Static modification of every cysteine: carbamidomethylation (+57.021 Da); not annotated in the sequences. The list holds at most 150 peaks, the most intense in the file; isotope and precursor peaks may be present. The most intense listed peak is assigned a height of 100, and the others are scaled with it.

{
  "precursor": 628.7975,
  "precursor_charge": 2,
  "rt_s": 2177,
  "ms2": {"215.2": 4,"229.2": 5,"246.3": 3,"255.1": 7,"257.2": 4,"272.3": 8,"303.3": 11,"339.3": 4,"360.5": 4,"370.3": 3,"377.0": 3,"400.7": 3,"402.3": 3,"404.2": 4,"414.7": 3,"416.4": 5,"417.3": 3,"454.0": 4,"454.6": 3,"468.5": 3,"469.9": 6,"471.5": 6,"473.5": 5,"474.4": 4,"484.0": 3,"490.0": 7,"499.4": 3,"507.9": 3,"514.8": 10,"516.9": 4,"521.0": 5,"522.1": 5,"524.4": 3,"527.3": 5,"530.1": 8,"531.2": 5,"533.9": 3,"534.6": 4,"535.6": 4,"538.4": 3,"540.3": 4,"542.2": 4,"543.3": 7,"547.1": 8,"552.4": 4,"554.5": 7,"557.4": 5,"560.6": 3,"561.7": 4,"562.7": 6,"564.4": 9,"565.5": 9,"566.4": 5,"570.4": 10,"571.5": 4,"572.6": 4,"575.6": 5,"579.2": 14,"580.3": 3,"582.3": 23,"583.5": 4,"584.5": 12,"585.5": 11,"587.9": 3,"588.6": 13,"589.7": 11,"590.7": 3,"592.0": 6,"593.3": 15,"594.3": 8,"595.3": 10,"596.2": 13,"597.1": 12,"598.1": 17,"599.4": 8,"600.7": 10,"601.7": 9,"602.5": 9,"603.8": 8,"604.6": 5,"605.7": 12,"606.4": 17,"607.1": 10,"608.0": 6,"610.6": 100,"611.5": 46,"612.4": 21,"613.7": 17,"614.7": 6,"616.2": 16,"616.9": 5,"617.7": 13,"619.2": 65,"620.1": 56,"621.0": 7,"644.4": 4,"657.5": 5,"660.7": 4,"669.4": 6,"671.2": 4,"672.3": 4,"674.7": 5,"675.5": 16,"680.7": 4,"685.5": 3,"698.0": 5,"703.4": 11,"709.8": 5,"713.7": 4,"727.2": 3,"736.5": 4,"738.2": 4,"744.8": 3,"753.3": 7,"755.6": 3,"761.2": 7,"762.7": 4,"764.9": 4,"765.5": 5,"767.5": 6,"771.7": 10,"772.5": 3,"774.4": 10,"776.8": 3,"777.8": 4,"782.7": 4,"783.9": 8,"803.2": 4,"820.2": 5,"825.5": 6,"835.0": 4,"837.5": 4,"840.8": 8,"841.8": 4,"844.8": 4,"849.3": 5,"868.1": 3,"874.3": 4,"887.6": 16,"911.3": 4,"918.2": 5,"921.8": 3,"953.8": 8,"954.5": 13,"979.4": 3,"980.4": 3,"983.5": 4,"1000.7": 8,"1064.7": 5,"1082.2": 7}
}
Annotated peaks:
303.3 → y2
416.4 → y3
675.5 → y6
339.3 → b3
582.3 → b5
669.4 → b6
954.5 → b9
570.4 → y5-H2O
564.4 → b5-H2O
571.5 → y5-H2O 13C
583.5 → b5 13C
Possible identities: {"[-17.0265]-QLNDQSDGLQR": "99%"}
Modifications: cyclisation to pyroglutamate on the N-terminus; Molecular formula: C50H81N17O21; Calculated mass: 1255.5793 Da; Share of listed intensity explained: 9%; Backbone bonds with an ion: 5 of 10; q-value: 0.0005; From protein: Uncharacterized protein (Tb11.02.4300, Q385C5); Residues: 258-268; Taxon: Trypanosoma brucei; Order taken from the database: Q1-N3, D4-Q5, D7-G8, Q10-R11

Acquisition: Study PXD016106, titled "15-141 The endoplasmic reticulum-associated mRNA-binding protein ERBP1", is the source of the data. Sample organism: Trypanosoma brucei. Recorded for this sample: material: bloodstream-form cells, affinity-purified protein complexes; extract: tandem affinity purification eluate. Digested with trypsin. Instrument used: LTQ Orbitrap. Fragmentation used: CID. The fragment scans are low resolution (about ±0.5 m/z).